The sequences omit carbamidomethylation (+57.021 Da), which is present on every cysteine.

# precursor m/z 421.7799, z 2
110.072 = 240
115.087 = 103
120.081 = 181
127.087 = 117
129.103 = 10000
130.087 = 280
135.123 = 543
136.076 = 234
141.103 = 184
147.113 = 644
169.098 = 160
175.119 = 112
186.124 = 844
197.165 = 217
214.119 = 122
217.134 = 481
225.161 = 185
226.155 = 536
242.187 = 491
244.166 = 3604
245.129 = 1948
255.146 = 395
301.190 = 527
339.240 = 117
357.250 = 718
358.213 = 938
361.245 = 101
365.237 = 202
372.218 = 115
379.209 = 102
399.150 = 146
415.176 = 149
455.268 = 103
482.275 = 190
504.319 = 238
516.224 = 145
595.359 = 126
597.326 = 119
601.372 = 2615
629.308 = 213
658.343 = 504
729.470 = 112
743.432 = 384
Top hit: LKPFLPK
Reliability: almost certain, 99%
Matched intensity: 73%; Bond coverage: 6 of 6; Source protein: Ectonucleotide pyrophosphatase/phosphodiesterase family member 1 (Enpp1, P06802); Taxon: Mus musculus; Termini: one end was not made by the enzyme
What each peak is: 120.081 immonium F, 129.103 y(1)-H2O, 130.087 y(1)-NH3, 147.113 y(1), 225.161 b(2)-NH3, 226.155 y(2)-H2O, 242.187 b(2), 244.166 y(2), 301.190 y(5)^2+, 339.240 b(3), 357.250 y(3), 358.213 PFL internal, 365.237 y(6)^2+, 455.268 PFLP internal, 504.319 y(4), 601.372 y(5), 729.470 y(6)

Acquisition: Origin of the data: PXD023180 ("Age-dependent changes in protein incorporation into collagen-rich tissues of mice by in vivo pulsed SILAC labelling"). Derived from Mus musculus. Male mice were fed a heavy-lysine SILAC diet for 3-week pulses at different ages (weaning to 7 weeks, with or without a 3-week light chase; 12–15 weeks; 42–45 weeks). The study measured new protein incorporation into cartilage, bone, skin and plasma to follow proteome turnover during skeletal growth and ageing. Recorded for this sample: treatment: pulsed SILAC heavy lysine diet. Digestion protease: trypsin. Fragmentation method: HCD.